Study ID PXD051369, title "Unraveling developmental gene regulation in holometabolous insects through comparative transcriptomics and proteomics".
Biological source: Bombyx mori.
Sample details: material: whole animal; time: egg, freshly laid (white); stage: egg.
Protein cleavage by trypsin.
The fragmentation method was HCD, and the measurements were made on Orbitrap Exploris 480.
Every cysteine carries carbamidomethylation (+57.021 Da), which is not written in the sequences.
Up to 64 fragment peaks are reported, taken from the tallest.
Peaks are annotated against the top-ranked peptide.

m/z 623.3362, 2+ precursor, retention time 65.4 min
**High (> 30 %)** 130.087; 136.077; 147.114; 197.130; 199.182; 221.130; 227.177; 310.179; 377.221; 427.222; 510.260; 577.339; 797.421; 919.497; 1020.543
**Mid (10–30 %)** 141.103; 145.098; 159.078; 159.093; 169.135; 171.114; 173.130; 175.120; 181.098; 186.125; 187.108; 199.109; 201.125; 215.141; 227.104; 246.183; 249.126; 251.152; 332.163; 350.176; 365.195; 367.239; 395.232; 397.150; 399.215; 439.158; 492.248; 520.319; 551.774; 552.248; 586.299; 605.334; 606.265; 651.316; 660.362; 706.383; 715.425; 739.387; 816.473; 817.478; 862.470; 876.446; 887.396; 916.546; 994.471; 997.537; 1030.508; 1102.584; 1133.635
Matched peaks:
130.087	y1-NH3
147.114	y1
221.130	a2
246.183	y2
249.126	b2
332.163	b3-H2O
350.176	b3
399.215	y7++
439.158	internal HADD
586.299	b5
660.362	y6
797.421	y7
887.396	b8
997.537	y9
Likeliest peptide: TFTVHADDLVK
Confidence: fairly high, 90%
PTMs: none
Molecular formula: C56H88N14O18
Calculated mass: 1244.6401 Da
Intensity explained: 26%
Observed mass: 1244.658 Da
Order not fixed by the main ion series: T1-F2, A6-D8